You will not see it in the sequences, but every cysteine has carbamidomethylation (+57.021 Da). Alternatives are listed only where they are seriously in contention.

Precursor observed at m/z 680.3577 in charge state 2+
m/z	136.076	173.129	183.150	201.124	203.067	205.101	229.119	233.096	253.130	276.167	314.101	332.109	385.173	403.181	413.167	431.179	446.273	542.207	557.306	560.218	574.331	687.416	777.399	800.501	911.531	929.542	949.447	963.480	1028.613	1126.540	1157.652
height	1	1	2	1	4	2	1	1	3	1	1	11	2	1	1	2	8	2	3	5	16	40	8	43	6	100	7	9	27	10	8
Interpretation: SDEVEIIQGLTR
Reliability: 0.99
PTMs: none | Formula: C57H98N16O22 | Calculated monoisotopic mass: 1358.7042 Da | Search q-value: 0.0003 | Protein match: Collagen alpha-1(VI) chain (COL6A1, P12109) | Residues: 94-105 | Protein's organism: Homo sapiens | Measured neutral mass: 1358.701 Da | Specificity: one end was not made by the enzyme | Order taken from the database: S1-D2, G9-L10, T11-R12
Fragment annotation:
201.124 → int EV-CO
203.067 → b2
229.119 → int EV
276.167 → y2
314.101 → b3-H2O
332.109 → b3
403.181 → a4
413.167 → b4-H2O
431.179 → b4
446.273 → y4
542.207 → b5-H2O
557.306 → y5-NH3
560.218 → b5
574.331 → y5
687.416 → y6
800.501 → y7
911.531 → y8-H2O
929.542 → y8
1028.613 → y9
1157.652 → y10

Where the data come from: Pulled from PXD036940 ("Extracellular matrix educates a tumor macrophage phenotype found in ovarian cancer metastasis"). The sample comes from Homo sapiens. Sample conditions: clinical group: ovarian cancer metastasis; extract: ECM enrichment, urea solubilization, trypsin digest. The proteins underwent trypsin digestion. Run on Q Exactive.